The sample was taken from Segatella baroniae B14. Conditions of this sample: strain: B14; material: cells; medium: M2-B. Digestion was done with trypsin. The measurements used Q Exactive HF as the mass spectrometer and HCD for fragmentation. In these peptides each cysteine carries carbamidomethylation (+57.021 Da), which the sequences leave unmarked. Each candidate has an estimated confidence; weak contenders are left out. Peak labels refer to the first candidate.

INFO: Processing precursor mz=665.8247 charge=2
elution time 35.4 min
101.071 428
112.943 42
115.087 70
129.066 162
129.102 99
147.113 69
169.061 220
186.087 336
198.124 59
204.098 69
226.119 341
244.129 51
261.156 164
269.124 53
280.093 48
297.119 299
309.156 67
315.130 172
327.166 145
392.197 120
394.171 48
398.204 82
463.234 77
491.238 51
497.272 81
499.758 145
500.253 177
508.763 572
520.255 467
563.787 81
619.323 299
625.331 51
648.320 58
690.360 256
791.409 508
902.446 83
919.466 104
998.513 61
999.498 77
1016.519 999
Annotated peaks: 147.113 = y1 | 261.156 = y2 | 392.197 = y3 | 463.234 = y4 | 520.255 = y5 | 619.323 = y6 | 690.360 = y7 | 791.409 = y8 | 919.466 = y9 | 1016.519 = y10 | 508.763 = y10²⁺ | 315.130 = b3 | 129.102 = y1-H2O | 244.129 = y2-NH3 | 902.446 = y9-NH3 | 998.513 = y10-H2O | 999.498 = y10-NH3 | 499.758 = y10-H2O²⁺ | 500.253 = y10-NH3²⁺ | 563.787 = y11-H2O²⁺ | 169.061 = b2-H2O | 297.119 = b3-H2O | 394.171 = b4-H2O | 129.066 = int(GA) | 186.087 = int(GQ) | 198.124 = int(QP-CO) | 226.119 = int(QP) | 309.156 = int(PQT-H2O) | 327.166 = int(PQT) | 398.204 = int(PQTA) | 497.272 = int(PQTAV) | 101.071 = immonium Q
Candidates, best first:
1. EGQPQTAVGAMNK [high]
Calculated monoisotopic mass: 1329.6347 Da; Share of listed intensity explained: 94%; Cleavages seen: 10 of 12; Protein: Thioredoxin (trxA, D8DTT2); Species: Segatella baroniae; Observed mass: 1329.635 Da; Order not fixed by the main ion series: E1-Q3